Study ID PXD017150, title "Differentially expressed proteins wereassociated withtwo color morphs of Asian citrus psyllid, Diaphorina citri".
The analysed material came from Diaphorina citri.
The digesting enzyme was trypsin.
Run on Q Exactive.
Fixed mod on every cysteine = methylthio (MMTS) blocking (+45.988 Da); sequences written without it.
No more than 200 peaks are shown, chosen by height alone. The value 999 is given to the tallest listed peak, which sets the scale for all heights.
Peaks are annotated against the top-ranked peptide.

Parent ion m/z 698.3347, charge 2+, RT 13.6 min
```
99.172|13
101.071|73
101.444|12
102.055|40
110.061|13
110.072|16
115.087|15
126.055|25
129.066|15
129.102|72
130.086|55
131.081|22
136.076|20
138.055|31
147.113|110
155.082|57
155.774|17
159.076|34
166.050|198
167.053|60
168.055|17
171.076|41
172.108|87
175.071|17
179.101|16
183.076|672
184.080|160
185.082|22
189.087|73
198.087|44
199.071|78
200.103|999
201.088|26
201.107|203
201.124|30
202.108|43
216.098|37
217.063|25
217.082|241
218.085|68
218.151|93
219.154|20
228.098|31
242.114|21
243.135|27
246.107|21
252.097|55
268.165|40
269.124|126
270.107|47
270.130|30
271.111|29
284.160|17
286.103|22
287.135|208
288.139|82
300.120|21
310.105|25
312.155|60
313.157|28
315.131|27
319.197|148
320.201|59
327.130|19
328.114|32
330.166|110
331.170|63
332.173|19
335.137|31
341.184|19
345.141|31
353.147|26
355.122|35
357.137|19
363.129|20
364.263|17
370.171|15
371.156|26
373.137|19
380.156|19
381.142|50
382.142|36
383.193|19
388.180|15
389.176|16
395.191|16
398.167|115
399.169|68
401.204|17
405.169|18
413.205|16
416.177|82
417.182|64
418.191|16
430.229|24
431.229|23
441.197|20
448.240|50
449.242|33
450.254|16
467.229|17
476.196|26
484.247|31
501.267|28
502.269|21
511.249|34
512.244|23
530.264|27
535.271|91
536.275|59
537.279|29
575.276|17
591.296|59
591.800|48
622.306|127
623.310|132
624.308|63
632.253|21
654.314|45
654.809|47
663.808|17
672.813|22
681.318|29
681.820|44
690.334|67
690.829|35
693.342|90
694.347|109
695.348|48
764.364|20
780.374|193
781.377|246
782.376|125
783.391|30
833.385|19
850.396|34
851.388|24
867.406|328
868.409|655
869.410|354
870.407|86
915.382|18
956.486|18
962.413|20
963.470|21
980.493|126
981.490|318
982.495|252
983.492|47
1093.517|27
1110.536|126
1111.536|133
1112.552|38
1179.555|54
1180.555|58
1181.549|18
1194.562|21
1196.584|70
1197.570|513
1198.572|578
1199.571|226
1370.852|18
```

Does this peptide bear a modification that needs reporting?
No, nothing to report.

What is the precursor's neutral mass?
1394.655 Da, where the mass equals 2 times (m/z − 1.00728).

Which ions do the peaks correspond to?
m/z 147.113: y1
m/z 218.151: y2
m/z 319.197: y3
m/z 448.240: y4
m/z 535.271: y5
m/z 622.306: y6
m/z 693.342: y7
m/z 780.374: y8
m/z 867.406: y9
m/z 980.493: y10
m/z 200.103: b2
m/z 287.135: b3
m/z 416.177: b4
m/z 129.102: y1-H2O
m/z 130.086: y1-NH3
m/z 201.124: y2-NH3
m/z 430.229: y4-H2O
m/z 963.470: y10-NH3
m/z 183.076: b2-NH3
m/z 269.124: b3-H2O
m/z 270.107: b3-NH3
m/z 398.167: b4-H2O
m/z 511.249: b5-H2O
m/z 172.108: a2
m/z 388.180: a4
m/z 131.081: int. SA-CO
m/z 159.076: int. SA
m/z 175.071: int. SS
m/z 189.087: int. SE-CO
m/z 198.087: int. QS-H2O
m/z 199.071: int. SE-H2O
m/z 216.098: int. QS
m/z 217.082: int. SE
m/z 228.098: int. SSA-H2O
m/z 243.135: int. EL
m/z 246.107: int. SSA
m/z 312.155: int. SEL-H2O
m/z 327.130: int. QSE-H2O
m/z 330.166: int. SEL
m/z 345.141: int. QSE
m/z 101.071: Q immonium
m/z 102.055: E immonium
m/z 184.080: b2-NH3 iso1
m/z 185.082: b2-NH3 iso2
m/z 201.107: b2 iso1
m/z 218.085: int. SE iso1
m/z 219.154: y2 iso1
m/z 270.130: b3-H2O iso1
m/z 288.139: b3 iso1
m/z 313.157: int. SEL-H2O iso1
m/z 320.201: y3 iso1
m/z 399.169: b4-H2O iso1
m/z 536.275: y5 iso1
m/z 537.279: y5 iso2

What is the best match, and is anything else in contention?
{"AQSELSSASSETAK": "99%"}

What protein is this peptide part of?
ATP synthase F(1) complex subunit delta, mitochondrial (LOC103511460, A0A1S3D4R1), residues 173 to 186.

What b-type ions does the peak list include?
b2, b3 and b4.

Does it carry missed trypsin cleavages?
No, none.